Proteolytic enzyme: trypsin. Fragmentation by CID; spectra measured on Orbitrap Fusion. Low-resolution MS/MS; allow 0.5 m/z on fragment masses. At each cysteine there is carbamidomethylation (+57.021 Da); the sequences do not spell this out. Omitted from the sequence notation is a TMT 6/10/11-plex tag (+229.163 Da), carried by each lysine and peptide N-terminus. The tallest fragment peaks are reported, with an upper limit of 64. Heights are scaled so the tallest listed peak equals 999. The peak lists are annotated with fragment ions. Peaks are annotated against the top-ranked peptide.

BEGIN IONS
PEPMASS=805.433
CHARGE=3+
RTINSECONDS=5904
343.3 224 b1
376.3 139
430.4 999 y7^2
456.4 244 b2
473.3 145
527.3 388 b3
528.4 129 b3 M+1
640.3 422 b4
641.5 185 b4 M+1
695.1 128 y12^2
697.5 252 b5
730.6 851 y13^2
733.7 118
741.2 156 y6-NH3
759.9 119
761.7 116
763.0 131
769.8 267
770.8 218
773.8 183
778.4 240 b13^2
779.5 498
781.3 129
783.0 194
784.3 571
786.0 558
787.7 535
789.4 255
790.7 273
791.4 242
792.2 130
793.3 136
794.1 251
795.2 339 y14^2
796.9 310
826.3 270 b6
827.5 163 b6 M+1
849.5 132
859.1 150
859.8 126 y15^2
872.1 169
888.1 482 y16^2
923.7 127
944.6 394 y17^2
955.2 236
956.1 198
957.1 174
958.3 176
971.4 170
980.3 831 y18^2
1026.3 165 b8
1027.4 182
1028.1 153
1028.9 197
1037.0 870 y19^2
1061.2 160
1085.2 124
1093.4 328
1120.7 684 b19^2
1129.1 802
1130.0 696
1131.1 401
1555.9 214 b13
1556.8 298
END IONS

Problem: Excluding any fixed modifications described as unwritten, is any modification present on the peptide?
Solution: No reportable modification.

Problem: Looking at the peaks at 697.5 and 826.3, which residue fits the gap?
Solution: Spacing 128.8 -> glutamate (E), residue mass 129.0.

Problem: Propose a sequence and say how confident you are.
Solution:
* LIAIGEEASAQQDTANELRR, probability 99%

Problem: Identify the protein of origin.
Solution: Myb/SANT-like DNA-binding domain-containing protein 7 (MSANTD7, A0A1W2PQ72), residues 305 to 324.

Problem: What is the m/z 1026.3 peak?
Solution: Peak at m/z 1026.3, assigned b8: the first 8 residues (LIAIGEEA), charge 1+.

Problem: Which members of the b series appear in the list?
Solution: b1, b2, b3, b4, b5, b6, b8, b13 and b19.

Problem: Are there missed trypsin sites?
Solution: 1 in total, after R19.